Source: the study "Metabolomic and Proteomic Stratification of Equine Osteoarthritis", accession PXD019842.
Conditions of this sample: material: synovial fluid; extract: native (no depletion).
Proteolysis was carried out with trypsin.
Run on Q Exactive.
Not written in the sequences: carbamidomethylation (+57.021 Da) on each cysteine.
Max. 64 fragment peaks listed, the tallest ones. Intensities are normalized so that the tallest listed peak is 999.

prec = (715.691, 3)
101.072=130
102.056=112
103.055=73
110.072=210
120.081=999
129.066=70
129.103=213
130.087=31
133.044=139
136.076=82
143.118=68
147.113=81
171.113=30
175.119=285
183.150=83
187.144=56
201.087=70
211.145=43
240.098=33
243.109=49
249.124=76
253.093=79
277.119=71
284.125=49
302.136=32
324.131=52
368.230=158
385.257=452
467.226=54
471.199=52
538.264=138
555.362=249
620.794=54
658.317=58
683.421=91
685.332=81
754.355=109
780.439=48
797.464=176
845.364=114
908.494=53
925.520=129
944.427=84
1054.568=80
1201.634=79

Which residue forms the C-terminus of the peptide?
Arginine, symbol R.

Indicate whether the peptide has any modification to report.
No modification to report.

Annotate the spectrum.
101.072 is Imm-Q | 102.056 is Imm-E | 110.072 is Imm-H | 120.081 is Imm-F | 133.044 is Imm-C(cam) | 143.118 is GL-CO internal | 171.113 is GL internal | 175.119 is y1 | 183.150 is LP-CO internal | 187.144 is a2 | 211.145 is LP internal | 243.109 is QN internal | 249.124 is FE-CO internal | 253.093 is HD internal | 277.119 is FE internal | 324.131 is HDA internal | 368.230 is y3-NH3 | 385.257 is y3 | 467.226 is b4 | 471.199 is HDAF internal | 538.264 is b5 | 555.362 is y5 | 683.421 is y6 | 685.332 is b6 | 780.439 is y7-NH3 | 797.464 is y7 | 845.364 is b7 | 908.494 is y8-NH3 | 925.520 is y8 | 944.427 is b8 | 1054.568 is y9 | 1201.634 is y10

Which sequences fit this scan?
TIHDAFCVFEQNQGLPLR
Confidence: 99%

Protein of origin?
Amine oxidase (G6PC1, F7DLT3), residues 423 to 440; number of other genes with the same peptide: 2.

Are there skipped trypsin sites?
Missed cleavages: none.

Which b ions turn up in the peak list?
b4, b5, b6, b7 and b8.

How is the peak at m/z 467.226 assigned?
The ion observed at m/z 467.226 is b4. It represents the first 4 residues (TIHD), charge 1+.